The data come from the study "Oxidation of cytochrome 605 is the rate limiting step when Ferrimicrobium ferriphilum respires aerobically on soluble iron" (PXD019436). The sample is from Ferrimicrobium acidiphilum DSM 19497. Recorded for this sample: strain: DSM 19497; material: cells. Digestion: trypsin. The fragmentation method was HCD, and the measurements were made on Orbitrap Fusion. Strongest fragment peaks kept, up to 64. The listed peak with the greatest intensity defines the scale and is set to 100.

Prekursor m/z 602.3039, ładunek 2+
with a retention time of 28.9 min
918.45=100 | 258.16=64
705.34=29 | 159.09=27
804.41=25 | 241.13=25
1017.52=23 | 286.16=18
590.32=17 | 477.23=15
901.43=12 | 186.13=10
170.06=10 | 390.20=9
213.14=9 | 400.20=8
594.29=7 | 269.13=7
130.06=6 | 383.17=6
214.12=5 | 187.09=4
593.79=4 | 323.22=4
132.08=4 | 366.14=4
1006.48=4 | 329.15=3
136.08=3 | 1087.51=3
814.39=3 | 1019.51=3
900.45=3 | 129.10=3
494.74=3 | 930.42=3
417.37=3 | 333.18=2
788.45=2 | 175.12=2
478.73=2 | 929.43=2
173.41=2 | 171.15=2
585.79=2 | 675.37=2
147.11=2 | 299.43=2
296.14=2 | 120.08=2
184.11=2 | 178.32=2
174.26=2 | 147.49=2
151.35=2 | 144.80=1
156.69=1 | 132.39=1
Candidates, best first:
  WVNVDLSGGEK | 99%
Elemental formula: C53H82N14O18
Calculated monoisotopic mass: 1202.5932 Da
Species: Ferrimicrobium acidiphilum
Marked peaks:
m/z 129.10: y1-18
m/z 147.11: y1
m/z 159.09: W immonium
m/z 214.12: int. VN
m/z 258.16: a2
m/z 286.16: b2
m/z 329.15: int. NVD
m/z 333.18: y3
m/z 383.17: b3-17
m/z 390.20: y4
m/z 400.20: b3
m/z 477.23: y5
m/z 590.32: y6
m/z 593.79: precursor-17(2+)
m/z 705.34: y7
m/z 804.41: y8
m/z 901.43: y9-17
m/z 918.45: y9
m/z 1017.52: y10